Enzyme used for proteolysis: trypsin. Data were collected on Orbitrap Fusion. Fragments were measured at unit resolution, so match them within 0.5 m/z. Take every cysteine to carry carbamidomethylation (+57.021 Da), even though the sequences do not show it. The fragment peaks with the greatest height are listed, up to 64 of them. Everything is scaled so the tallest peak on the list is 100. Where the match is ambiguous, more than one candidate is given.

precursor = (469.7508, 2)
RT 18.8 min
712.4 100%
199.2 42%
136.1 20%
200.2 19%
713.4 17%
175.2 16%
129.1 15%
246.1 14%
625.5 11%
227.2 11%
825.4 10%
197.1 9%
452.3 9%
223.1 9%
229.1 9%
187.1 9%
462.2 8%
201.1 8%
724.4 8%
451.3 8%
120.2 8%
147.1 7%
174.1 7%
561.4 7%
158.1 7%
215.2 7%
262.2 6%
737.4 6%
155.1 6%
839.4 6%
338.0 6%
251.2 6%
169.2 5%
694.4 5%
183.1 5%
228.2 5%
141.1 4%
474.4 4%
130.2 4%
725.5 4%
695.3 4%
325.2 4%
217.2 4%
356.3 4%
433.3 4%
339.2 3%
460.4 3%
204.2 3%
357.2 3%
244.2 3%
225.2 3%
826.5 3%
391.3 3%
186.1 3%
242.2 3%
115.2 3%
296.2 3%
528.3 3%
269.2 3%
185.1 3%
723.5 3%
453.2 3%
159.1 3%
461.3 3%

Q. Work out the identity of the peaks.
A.
mz,ion
175.2,y1
246.1,y2
462.2,y4
625.5,y5
712.4,y6
825.4,y7
227.2,b2
158.1,y1-NH3
229.1,y2-NH3
694.4,y6-H2O
296.2,b3-H2O
199.2,a2
136.1,immonium Y
713.4,y6 iso1
826.5,y7 iso1

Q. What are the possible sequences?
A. LISYSEAR
Assignment confidence: 99%
Runners-up: none found